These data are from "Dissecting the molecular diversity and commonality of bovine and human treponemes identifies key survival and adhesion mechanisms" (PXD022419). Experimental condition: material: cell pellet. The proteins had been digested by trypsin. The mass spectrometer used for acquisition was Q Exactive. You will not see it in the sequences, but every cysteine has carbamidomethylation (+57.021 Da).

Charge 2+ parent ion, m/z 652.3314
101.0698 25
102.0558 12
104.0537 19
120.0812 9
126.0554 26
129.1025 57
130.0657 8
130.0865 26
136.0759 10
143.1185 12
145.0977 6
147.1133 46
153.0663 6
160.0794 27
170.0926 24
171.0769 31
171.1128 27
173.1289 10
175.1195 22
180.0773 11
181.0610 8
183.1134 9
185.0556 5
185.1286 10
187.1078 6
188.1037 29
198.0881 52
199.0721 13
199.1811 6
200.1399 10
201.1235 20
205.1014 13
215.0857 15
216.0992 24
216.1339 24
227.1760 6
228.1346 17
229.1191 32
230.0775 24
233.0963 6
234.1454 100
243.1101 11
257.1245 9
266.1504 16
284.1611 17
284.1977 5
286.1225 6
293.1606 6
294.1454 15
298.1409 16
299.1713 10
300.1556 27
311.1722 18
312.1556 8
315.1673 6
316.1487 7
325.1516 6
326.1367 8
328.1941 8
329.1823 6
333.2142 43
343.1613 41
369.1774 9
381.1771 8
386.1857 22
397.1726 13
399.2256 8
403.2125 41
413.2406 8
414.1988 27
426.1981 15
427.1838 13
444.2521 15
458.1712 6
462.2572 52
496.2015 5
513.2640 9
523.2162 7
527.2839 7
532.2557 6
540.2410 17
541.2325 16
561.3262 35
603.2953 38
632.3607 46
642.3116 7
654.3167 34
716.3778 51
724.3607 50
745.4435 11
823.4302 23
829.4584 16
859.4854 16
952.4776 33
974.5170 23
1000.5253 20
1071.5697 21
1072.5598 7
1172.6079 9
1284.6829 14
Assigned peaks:
| m/z | ion |
|---|---|
| 102.0558 | E immonium |
| 104.0537 | M immonium |
| 175.1195 | y1 |
| 205.1014 | a2 |
| 215.0857 | b2-H2O |
| 233.0963 | b2 |
| 286.1225 | b3-H2O |
| 386.1857 | y3-NH3 |
| 403.2125 | y3 |
| 458.1712 | b5-NH3 |
| 527.2839 | y10-H2O^2 |
| 532.2557 | y4 |
| 603.2953 | y5 |
| 716.3778 | y6 |
| 829.4584 | y7 |
| 1000.5253 | y9 |
| 1071.5697 | y10 |
| 1172.6079 | y11 |
Best hit: MTAGNIIAEPMR [very high, 99%]
Calculated monoisotopic mass: 1302.6424 Da
Precursor error: +4.5 ppm
Explained intensity: 17%
Backbone bonds with an ion: 9 of 11
Precursor neutral mass: 1302.648 Da
Order not fixed by the main ion series: G4-N5, P10-M11
Probably mixed in: QSIDNLAVEVSK (2+), giving y1 147.1133, b2 216.0992, y2 234.1454, b3 329.1823, y3 333.2142, y4 462.2572, y5 561.3262, y6 632.3607, y7 745.4435, y8 859.4854, y9 974.5170